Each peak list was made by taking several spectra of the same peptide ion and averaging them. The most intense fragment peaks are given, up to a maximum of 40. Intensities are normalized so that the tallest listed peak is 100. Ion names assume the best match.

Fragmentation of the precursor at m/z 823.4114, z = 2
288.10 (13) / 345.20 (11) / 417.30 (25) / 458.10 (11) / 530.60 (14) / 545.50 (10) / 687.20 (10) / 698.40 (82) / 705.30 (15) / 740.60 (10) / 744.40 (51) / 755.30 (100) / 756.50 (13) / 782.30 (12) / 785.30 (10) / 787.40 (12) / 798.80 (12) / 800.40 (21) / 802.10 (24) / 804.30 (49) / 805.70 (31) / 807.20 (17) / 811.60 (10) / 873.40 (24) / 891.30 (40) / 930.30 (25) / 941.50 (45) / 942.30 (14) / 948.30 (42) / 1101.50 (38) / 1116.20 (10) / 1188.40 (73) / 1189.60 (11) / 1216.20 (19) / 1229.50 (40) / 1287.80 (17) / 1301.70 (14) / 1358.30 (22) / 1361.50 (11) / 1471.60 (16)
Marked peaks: 288.10 (y2 +LR); 417.30 (y3 +E); 698.40 (y6 +PAL); 755.30 (y7 +G); 941.50 (y8 +W); 1101.50 (y9 +C[Carbamidomethyl]); 1188.40 (y10 +S); 1301.70 (y11 +L); 744.40 (y12++ +W); 345.20 (b3 +SAW); 458.10 (b4 +L); 705.30 (b6 +SC[Carbamidomethyl]); 891.30 (b7 +W); 948.30 (b8 +G); 1116.20 (b10 +PA); 1229.50 (b11 +L); 1471.60 (b13 +EL); 687.20 (b6-H2O); 873.40 (b7-H2O); 930.30 (b8-H2O); 1189.60 (y10 isotope)
Plausible peptides:
#1 SAWLSC[Carbamidomethyl]WGPALELR - almost certain
PTMs: carbamidomethylation on C6 | Bond coverage: 11 of 13 | From protein: Heat shock protein homolog C338.06c (SPCC338.06c, O74984) | Protein positions: 26-39 | Organism: Schizosaccharomyces pombe | Residues whose order the peaks leave open: S1-A2, P9-A10

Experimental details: The sample was obtained from Schizosaccharomyces pombe. Dissociation method: CID. MS2 resolution: low (0.5 m/z tolerance).